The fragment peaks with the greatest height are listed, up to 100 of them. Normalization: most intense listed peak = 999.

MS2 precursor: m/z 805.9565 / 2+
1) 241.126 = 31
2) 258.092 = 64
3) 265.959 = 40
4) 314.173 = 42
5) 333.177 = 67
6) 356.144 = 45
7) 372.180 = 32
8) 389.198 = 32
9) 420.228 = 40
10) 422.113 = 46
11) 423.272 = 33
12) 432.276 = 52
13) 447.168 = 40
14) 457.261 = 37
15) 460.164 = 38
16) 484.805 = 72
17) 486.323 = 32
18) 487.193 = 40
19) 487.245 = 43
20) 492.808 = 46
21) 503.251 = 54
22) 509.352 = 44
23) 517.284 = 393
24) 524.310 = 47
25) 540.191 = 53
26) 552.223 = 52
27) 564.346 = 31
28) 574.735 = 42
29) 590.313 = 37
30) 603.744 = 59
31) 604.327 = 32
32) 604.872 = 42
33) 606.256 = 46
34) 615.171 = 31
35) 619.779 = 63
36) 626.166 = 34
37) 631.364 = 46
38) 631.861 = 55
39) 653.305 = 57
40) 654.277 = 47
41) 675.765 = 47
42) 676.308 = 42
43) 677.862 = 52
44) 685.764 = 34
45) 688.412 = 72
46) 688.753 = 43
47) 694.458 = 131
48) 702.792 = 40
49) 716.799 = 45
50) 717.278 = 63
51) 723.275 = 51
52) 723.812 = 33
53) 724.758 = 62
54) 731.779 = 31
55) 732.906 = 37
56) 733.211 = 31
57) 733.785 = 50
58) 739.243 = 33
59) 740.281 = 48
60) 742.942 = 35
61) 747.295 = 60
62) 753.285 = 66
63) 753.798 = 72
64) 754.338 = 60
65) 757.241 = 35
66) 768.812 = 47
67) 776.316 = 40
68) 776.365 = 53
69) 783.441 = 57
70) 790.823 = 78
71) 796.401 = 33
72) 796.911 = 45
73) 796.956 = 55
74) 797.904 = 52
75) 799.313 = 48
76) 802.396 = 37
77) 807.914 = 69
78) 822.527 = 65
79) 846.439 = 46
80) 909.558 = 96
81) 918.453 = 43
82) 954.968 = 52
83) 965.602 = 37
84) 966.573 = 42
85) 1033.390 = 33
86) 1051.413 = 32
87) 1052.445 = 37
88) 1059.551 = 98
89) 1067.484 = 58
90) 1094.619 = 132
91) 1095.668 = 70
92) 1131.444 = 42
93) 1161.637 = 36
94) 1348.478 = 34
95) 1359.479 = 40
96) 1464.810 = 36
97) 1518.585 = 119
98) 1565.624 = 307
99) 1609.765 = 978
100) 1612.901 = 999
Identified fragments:
420.228 y3 +C(+57.02)IK
517.284 y4 +P
694.458 b6
822.527 b8 +AG
909.558 b9 +S
966.573 b10 +G
1094.619 b11 +Q
1464.810 b14 +PC(+57.02)I
732.906 b14++
241.126 b2-NH3
564.346 b5-NH3
796.956 parent-H2O++
Rank 1: TRPILIAGSGQPC(+57.02)IK (good)
Precursor mass error: +0.7 ppm; Intensity explained: 15%; Backbone bonds with an ion: 7 of 14; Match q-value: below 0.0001; Precursor neutral mass: 1609.898 Da

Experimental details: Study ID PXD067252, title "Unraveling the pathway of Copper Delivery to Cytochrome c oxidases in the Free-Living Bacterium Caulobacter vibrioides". The sample comes from Caulobacter vibrioides NA1000. Conditions of this sample: strain: NA1000; material: whole cells. Digestion of the proteins employed trypsin. The experiment used timsTOF Pro as its mass spectrometer.